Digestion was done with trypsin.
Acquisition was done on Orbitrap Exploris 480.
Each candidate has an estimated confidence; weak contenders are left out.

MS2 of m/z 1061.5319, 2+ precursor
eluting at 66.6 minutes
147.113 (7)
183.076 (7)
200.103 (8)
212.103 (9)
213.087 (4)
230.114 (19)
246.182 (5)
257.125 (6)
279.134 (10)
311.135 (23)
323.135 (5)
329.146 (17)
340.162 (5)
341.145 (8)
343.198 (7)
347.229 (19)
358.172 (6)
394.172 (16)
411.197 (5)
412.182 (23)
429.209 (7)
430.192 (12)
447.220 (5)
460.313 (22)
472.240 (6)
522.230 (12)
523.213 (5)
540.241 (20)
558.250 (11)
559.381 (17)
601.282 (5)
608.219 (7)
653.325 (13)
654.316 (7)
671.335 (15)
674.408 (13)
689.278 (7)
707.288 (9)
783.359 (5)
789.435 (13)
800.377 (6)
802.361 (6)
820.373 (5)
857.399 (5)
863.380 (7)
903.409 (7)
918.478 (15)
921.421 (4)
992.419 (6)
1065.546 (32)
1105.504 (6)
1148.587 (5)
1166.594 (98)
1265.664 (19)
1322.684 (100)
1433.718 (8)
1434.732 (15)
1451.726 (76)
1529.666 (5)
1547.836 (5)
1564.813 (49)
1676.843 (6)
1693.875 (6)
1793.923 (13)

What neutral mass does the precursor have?
2121.049 Da, which is the difference m/z − 1.00728 multiplied by 2.

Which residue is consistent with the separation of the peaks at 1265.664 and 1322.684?
The spacing comes out at 57.020. That corresponds to glycine (G), residue mass 57.021.

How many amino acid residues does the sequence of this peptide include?
The peptide is 19 residues long.

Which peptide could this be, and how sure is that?
EAQTQLEGVTFEDDVLTVK, almost certain, 99%

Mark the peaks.
147.11 y1
183.08 b2-H2O
200.10 int(AQ)
212.10 int(QT-H2O)
230.11 int(QT)
246.18 y2
311.14 b3-H2O
329.15 b3
340.16 int(QTQ-H2O)
343.20 int(TQL)
347.23 y3
358.17 int(QTQ)
412.18 b4-H2O
429.21 int(AQTQ)
430.19 b4
460.31 y4
472.24 int(TQLE)
540.24 b5-H2O
558.25 b5
559.38 y5
653.33 b6-H2O
654.32 b6-NH3
671.34 b6
674.41 y6
783.36 b7-NH3
789.44 y7
800.38 b7
857.40 b8
918.48 y8
1065.55 y9
1148.59 y10-H2O
1166.59 y10
1265.66 y11
1322.68 y12
1433.72 y13-H2O
1451.73 y13
1564.81 y14
1793.92 y16

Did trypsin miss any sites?
Zero missed sites.